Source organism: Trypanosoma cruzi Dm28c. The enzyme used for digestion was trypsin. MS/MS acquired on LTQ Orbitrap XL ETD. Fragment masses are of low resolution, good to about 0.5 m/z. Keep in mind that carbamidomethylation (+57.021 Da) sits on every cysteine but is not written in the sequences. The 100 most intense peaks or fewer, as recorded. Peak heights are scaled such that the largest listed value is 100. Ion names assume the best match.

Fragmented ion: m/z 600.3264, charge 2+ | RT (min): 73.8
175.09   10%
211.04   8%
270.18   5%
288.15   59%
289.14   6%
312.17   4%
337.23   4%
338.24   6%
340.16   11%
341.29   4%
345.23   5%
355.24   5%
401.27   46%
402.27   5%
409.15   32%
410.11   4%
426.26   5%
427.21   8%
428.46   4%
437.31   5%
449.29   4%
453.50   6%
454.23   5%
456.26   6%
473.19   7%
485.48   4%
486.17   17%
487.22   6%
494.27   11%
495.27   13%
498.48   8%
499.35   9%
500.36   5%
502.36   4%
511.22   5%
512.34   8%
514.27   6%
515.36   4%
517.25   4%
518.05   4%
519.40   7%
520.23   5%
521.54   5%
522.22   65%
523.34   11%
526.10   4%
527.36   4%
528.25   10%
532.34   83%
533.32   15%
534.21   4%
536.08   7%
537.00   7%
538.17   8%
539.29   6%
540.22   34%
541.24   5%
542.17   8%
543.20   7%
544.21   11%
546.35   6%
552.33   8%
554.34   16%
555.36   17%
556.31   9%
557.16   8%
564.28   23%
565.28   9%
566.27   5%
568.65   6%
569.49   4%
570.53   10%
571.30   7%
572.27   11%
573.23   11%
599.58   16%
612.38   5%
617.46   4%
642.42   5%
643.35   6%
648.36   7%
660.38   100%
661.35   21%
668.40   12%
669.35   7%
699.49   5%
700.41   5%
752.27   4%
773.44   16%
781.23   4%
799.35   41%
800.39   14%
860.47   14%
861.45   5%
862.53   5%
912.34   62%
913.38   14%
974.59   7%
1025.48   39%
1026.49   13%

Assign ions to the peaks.
175.09 → y1
288.15 → y2
401.27 → y3
532.34 → y4
660.38 → y5
773.44 → y6
860.47 → y7
495.27 → y8^2+
211.04 → b2
340.16 → b3
427.21 → b4
540.22 → b5
668.40 → b6
799.35 → b7
912.34 → b8
1025.48 → b9
270.18 → y2-H2O
514.27 → y4-H2O
643.35 → y5-NH3
409.15 → b4-H2O
522.22 → b5-H2O
781.23 → b7-H2O
312.17 → a3
402.27 → y3 iso1
523.34 → b5-H2O iso1
533.32 → y4 iso1
541.24 → b5 iso1
661.35 → y5 iso1
800.39 → b7 iso1
861.45 → y7 iso1
913.38 → b8 iso1
1026.49 → b9 iso1

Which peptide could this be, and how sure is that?
- [Gln->pyro-Glu]-QVESLQMLLR: very high, 99%

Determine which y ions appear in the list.
y1, y2, y3, y4, y5, y6, y7 and y8.

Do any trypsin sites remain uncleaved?
No missed sites.

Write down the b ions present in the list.
b2, b3, b4, b5, b6, b7, b8 and b9.